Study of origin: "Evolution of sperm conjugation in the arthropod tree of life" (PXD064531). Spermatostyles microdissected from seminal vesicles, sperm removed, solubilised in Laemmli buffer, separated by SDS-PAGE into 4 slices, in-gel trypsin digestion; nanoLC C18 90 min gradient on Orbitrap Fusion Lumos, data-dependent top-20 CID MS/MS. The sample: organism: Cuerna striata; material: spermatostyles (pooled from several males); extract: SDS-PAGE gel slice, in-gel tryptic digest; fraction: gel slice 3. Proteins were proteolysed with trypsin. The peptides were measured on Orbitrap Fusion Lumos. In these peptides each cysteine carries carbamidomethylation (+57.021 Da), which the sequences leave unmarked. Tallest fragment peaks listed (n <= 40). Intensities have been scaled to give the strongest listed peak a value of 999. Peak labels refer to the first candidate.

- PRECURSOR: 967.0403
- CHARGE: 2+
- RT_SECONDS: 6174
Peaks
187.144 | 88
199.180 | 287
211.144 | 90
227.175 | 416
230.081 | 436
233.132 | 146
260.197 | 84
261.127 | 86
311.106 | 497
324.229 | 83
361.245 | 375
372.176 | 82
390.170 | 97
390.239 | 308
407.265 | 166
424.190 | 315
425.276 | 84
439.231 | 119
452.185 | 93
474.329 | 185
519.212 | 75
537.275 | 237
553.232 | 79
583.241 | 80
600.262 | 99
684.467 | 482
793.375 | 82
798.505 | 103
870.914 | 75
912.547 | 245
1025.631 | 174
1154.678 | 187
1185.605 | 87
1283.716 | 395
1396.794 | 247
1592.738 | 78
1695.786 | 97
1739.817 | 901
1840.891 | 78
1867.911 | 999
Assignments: 260.197 [y2], 361.245 [y3], 474.329 [y4], 684.467 [y6], 798.505 [y7], 912.547 [y8], 1025.631 [y9], 1154.678 [y10], 1283.716 [y11], 1396.794 [y12], 227.175 [b2], 390.239 [b3], 537.275 [b4], 199.180 [a2], 211.144 [int PL], 233.132 [int M(ox)I-CO], 261.127 [int M(ox)I], 311.106 [int YM(ox)], 324.229 [int PLI], 372.176 [int IEE], 390.170 [int M(ox)IE], 424.190 [int LYM(ox)], 425.276 [int PLIT], 439.231 [int INNP], 519.212 [int M(ox)IEE], 553.232 [int YM(ox)IE]
Putative peptide: ILYM(ox)IEEINNPLITIK
Certainty: almost certain, 99%
Mods: oxidation on M4; Calculated mass: 1932.0642 Da; Precursor error: +1.0 ppm; Explained intensity: 62%; Backbone bonds with an ion: 12 of 15; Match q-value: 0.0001; Measured neutral mass: 1932.066 Da